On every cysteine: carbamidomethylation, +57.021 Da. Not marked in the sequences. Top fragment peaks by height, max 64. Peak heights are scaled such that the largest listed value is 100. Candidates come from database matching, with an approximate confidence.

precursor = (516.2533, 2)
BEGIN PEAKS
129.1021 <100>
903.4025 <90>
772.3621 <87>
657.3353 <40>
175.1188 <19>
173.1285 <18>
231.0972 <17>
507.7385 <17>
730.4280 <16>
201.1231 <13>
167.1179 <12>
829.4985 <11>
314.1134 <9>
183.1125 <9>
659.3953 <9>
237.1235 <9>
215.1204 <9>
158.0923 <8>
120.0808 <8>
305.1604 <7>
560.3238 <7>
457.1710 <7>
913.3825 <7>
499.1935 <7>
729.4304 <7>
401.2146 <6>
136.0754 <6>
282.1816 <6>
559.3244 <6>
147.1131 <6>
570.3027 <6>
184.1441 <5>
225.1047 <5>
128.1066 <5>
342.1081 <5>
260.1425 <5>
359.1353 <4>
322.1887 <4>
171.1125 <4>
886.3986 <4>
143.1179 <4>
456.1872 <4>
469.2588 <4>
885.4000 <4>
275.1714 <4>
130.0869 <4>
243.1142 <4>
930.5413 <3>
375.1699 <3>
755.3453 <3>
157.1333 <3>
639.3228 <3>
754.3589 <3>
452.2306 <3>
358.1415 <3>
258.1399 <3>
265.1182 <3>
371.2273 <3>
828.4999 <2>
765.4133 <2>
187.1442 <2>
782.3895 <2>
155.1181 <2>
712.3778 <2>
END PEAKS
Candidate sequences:
#1 KMDSTFFR (0.99)
Modified residues: none
Mass error: +1.4 ppm
Matched intensity: 46%
Bonds covered: 7 of 7
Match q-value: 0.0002
Source protein: Complement component 6, duplicate 2 (LOC127370008, A0A8C4NZE6)
Location: 407-414
Organism: Dicentrarchus labrax
Precursor neutral mass: 1030.492 Da
Stretches of unproven order: none
Fragment annotation: 175.12 [y1]; 322.19 [y2]; 469.26 [y3]; 570.30 [y4]; 657.34 [y5]; 772.36 [y6]; 903.40 [y7]; 260.14 [b2]; 375.17 [b3]; 158.09 [y1-NH3]; 305.16 [y2-NH3]; 452.23 [y3-NH3]; 639.32 [y5-H2O]; 754.36 [y6-H2O]; 885.40 [y7-H2O]; 243.11 [b2-NH3]; 358.14 [b3-NH3]; 507.74 [prec-NH3²⁺]; 120.08 [Imm-F]

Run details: The sample under study is from Dicentrarchus labrax. Proteins were proteolysed with trypsin. Instrument | Orbitrap Exploris 480.